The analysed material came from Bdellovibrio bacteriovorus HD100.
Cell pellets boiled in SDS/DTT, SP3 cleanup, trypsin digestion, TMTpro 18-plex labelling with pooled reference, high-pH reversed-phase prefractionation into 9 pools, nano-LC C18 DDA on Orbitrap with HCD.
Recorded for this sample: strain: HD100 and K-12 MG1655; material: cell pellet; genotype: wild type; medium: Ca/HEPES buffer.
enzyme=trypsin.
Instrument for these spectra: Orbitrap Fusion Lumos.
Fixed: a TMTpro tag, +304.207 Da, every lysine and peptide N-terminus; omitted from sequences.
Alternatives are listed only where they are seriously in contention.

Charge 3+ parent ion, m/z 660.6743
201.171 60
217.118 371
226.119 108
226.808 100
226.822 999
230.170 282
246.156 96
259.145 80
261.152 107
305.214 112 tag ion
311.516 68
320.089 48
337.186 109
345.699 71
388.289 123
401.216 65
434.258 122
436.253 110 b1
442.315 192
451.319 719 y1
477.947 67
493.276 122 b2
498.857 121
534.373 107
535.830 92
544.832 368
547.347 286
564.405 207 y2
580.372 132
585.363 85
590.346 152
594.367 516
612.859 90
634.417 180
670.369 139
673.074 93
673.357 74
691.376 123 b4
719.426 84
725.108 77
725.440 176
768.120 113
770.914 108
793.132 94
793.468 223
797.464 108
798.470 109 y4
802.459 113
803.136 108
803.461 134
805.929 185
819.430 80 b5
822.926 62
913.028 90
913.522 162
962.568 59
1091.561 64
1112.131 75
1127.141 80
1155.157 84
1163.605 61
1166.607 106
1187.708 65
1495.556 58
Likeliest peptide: MGPTQM(ox)TDSM(ox)IK
Confidence: 99%
Modified residues: oxidation on M6 and oxidation on M10
Molecular formula: C70[13C]14H144N16[15N]4O27S3
Theoretical neutral mass: 1979.0023 Da
Precursor error: -0.6 ppm
Matched intensity: 17%
Bond coverage: 7 of 11
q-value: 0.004
Source protein: Probable acetyl-CoA acetyltransferase (Bd2095, Q6MLB9)
Protein positions: 134-145
Species: Bdellovibrio bacteriovorus
Measured neutral mass: 1979.001 Da
Order not fixed by the main ion series: P3-T4, M6-D8, S9-M10